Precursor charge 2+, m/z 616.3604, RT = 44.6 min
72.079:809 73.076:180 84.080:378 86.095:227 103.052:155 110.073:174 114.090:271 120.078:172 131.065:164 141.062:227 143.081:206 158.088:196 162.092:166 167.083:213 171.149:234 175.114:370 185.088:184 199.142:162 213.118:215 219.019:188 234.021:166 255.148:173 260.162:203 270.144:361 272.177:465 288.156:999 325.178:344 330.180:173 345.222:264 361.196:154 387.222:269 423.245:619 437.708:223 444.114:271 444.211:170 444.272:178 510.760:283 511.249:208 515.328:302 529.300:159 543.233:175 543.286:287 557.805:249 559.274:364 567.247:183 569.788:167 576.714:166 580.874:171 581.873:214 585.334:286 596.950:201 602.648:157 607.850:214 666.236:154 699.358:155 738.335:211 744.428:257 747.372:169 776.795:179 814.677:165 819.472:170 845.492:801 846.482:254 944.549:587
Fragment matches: 345.222 y3, 515.328 y5, 744.428 y7, 845.492 y8, 423.245 y8²⁺, 944.549 y9, 288.156 b3, 387.222 b4, 270.144 b3-H2O, 699.358 b7-H2O, 260.162 a3, 72.079 immonium V, 86.095 immonium L/I
Peptide matches:
  TSVVTQTGLAVR: 0.90
Modifications: none | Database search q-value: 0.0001 | Protein: ABC transporter permease (lolC, I3R6Q2) | Protein positions: 263-274 | Species: Haloferax mediterranei | Measured neutral mass: 1230.706 Da

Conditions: Sample source (organism): Haloferax mediterranei ATCC 33500. Recorded for this sample: strain: R-4 (ATCC 33500); material: membrane fraction (detergent micelles); genotype: wild type; treatment: anaerobic with 50 mM nitrate (denitrifying); time: 6 days anaerobic incubation; medium: 20% salt water with 0.5% yeast extract; extract: Triton X-100 solubilised membrane proteins; method: reversed-phase peptide LC, positive ESI QTOF, Auto MS/MS. Enzyme used for proteolysis: trypsin. Note that fragmentation was by CID.